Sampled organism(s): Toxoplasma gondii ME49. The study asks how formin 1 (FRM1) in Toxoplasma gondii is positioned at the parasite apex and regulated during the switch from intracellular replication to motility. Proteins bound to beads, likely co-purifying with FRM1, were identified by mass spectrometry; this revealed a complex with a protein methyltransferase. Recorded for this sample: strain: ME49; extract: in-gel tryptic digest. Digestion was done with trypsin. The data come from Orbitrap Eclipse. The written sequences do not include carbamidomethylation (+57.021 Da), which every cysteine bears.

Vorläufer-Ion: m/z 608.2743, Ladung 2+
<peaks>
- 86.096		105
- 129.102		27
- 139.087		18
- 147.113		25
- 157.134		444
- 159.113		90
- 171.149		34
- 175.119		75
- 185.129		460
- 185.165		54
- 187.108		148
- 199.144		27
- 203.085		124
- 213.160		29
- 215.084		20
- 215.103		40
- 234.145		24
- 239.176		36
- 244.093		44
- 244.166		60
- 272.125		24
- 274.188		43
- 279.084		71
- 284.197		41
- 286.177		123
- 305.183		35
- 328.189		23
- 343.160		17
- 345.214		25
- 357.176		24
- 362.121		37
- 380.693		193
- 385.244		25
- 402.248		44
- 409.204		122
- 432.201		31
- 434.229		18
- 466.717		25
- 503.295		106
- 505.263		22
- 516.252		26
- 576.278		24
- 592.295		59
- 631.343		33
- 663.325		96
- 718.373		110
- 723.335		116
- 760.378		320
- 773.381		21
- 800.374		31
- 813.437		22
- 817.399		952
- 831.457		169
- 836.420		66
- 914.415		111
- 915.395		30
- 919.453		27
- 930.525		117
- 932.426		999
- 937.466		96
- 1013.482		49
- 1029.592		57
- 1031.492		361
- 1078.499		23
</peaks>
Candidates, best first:
  M[Oxidation]MTIMSAEASK 0.55
  MM[Oxidation]TIMSAEASK 0.35
The doubt is over which residue is modified.
Measured neutral mass: 1214.534 Da
Annotated peaks, taking the likeliest candidate:
Imm-L/I: 86.096
y1-18: 129.102
y1: 147.113
b2-64: 215.084
y2: 234.145
b2: 279.084
y3: 305.183
b3-18: 362.121
y4: 434.229
y5: 505.263
prec-64(2+): 576.278
y6: 592.295
y7: 723.335
y8: 836.420
y9-18: 919.453
y9: 937.466